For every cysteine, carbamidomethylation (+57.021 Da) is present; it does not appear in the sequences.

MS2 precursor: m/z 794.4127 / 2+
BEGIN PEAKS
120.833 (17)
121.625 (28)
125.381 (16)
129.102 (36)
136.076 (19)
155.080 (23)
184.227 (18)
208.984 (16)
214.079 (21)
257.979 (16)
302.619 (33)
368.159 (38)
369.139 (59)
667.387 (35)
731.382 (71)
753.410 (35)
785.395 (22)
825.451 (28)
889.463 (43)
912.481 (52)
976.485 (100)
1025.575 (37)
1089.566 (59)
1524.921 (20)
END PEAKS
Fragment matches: 368.159 -> b4-18, 369.139 -> b4-17, 667.387 -> y6-64, 731.382 -> y6, 785.395 -> parent-18^2, 889.463 -> y8, 976.485 -> y9, 1025.575 -> y10-64, 1089.566 -> y10
First choice: QAADILSSAPAM[Oxidation]QIR 90%
Mods: oxidation on M12
Intensity explained: 55%
Bond coverage: 4 of 14
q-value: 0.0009
Protein match: Band 7 domain-containing protein (ASPBRDRAFT_26418, A0A1L9UWD1)
Observed mass: 1586.811 Da

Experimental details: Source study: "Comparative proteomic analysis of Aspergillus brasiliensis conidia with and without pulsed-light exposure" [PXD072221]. The sample was obtained from Aspergillus brasiliensis CBS 101740. The sample: strain: CBS 101740; material: conidia; treatment: pulsed light; dose: 1.24 J/cm2. The sample was digested using trypsin. The instrument was Q Exactive HF.